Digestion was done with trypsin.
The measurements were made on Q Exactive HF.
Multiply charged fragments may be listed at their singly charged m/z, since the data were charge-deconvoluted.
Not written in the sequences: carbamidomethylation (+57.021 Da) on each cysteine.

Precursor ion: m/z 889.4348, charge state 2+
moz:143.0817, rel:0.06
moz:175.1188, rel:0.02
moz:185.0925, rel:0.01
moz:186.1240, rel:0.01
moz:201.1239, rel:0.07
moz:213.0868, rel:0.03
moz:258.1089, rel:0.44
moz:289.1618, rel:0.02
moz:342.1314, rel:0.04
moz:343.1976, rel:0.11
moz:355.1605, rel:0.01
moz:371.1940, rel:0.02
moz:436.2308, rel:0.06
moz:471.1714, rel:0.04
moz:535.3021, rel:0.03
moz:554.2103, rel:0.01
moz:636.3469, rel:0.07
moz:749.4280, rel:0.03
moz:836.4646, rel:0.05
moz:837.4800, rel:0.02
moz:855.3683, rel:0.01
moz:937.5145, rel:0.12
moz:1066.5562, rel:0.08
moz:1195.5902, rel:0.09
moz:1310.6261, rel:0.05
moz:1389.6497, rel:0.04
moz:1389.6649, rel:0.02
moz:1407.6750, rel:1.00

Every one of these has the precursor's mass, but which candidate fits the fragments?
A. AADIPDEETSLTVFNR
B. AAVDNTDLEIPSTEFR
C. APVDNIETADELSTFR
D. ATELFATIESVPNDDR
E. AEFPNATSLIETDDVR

Answer: A
Ion matches (b and y): 15 for A, 2 for B, 1 for C, 1 for D and 2 for E.

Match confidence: confident
Fragment matches: 1407.6750 (y12) | 258.1089 (b3) | 937.5145 (y8) | 343.1976 (a4) | 1195.5902 (y10) | 1066.5562 (y9) | 201.1239 (int SL) | 636.3469 (y5) | 436.2308 (y3) | 143.0817 (b2) | 1310.6261 (y11) | 836.4646 (y7) | 471.1714 (int PDEE) | 342.1314 (int PDE) | 749.4280 (y6) | 213.0868 (int PD) | 535.3021 (y4) | 371.1940 (b4) | 1389.6649 (y12-H2O) | 289.1618 (y2) | 175.1188 (y1) | 185.0925 (int PD-CO)